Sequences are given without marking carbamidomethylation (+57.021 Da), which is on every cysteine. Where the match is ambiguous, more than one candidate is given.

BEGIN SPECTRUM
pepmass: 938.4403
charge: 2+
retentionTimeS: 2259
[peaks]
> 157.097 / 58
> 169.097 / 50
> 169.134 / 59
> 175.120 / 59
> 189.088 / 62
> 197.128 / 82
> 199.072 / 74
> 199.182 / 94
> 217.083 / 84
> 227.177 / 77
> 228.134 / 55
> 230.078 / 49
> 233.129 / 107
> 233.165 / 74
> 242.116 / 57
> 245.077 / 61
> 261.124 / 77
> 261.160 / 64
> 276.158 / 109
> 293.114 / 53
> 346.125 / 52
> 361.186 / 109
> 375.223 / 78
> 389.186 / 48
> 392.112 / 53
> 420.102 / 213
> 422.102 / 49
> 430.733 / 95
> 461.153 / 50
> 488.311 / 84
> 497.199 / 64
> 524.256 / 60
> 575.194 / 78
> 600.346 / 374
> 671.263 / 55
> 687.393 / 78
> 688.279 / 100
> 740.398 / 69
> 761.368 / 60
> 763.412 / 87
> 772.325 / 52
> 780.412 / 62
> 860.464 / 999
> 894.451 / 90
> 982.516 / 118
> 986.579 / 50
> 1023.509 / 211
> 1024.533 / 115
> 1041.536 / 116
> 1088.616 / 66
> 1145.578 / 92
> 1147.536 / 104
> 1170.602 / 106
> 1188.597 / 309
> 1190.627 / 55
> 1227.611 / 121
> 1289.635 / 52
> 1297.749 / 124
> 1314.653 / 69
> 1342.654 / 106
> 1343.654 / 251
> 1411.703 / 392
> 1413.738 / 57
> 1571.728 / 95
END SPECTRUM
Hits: {"DTEDNIFFNYELVEK": 0.99}
Modifications: none; Monoisotopic mass: 1874.8574 Da; Precursor mass error: +4.6 ppm; Backbone bonds with an ion: 11 of 14
Annotation:
ion	m/z
a2	189.088
b2-H2O	199.072
b2	217.083
y2	276.158
b3	346.125
y3	375.223
b4	461.153
y4	488.311
b5	575.194
b6-NH3	671.263
b6	688.279
y6	780.412
y7	894.451
y8-H2O	1023.509
y8	1041.536
y9-H2O	1170.602
y9	1188.597
Looks chimeric with: LLQEGQALEYVCPSGFYPYPVQTR, 3+, precursor 939.13. Ions: y1 175.120, b2 227.177, y5 600.346, b7 740.398, y6 763.412, y7 860.464, b9 982.516, y10 1227.611, y11 1314.653, y12 1411.703, y13 1571.728

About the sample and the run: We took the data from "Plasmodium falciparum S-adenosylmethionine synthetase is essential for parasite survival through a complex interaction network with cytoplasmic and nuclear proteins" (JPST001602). Conditions of this sample: organism: Plasmodium falciparum; strain: NF54; extract: streptavidin pull-down of biotinylated proteins; method: nanoLC-MS/MS Orbitrap Exploris 480 DDA positive mode. Enzyme: trypsin. Fragmentation | HCD.